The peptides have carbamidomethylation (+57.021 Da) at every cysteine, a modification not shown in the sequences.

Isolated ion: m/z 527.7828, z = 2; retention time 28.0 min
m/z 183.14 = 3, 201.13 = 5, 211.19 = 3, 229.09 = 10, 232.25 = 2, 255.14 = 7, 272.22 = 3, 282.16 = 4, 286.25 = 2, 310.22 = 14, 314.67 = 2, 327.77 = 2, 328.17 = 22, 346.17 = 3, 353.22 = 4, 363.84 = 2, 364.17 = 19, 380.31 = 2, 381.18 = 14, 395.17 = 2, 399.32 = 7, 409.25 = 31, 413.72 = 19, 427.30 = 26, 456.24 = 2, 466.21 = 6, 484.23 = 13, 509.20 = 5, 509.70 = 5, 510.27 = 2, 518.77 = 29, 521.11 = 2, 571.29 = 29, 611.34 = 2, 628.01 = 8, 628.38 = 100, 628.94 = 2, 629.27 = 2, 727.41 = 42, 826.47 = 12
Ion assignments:
- 628.38: y6+
- 727.41: y7+
- 409.25: b4-H2O+
- 571.29: y5+
- 518.77: prec-H2O++
- 427.30: b4+
- 328.17: b3+
- 413.72: y8++
- 364.17: y7++
- 310.22: b3-H2O+
- 484.23: b5+
- 826.47: y8+
- 229.09: b2+
- 399.32: a4+
- 466.21: b5-H2O+
- 201.13: a2+
- 211.19: b2-H2O+
- 346.17: y3+
- 232.25: y2+
Leading candidate: EVVVGPQNGR (firm)
Modifications: none; Theoretical neutral mass: 1053.5567 Da; Cleavages seen: 6 of 9; Protein: NADH dehydrogenase [ubiquinone] flavoprotein 2, mitochondrial (AB1Y20_020482, A0AB34JTT0); Location: 241-250; Taxon: Prymnesium parvum; Observed mass: 1053.551 Da; Residues whose order the peaks leave open: E1-V2, P6-Q7, G9-R10

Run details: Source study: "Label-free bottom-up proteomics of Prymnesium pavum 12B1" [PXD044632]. The specimen is from Prymnesium parvum. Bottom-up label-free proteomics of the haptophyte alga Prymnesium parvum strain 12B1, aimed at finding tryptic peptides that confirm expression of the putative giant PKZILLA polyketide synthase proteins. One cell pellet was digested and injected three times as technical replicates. Sample details: strain: 12B1; material: lyophilized cell pellet; extract: tryptic peptides (urea/SDS lysate). The proteins had been digested by trypsin. Which instrument and fragmentation? Orbitrap Fusion and CID. MS2 resolution: low (0.5 m/z tolerance).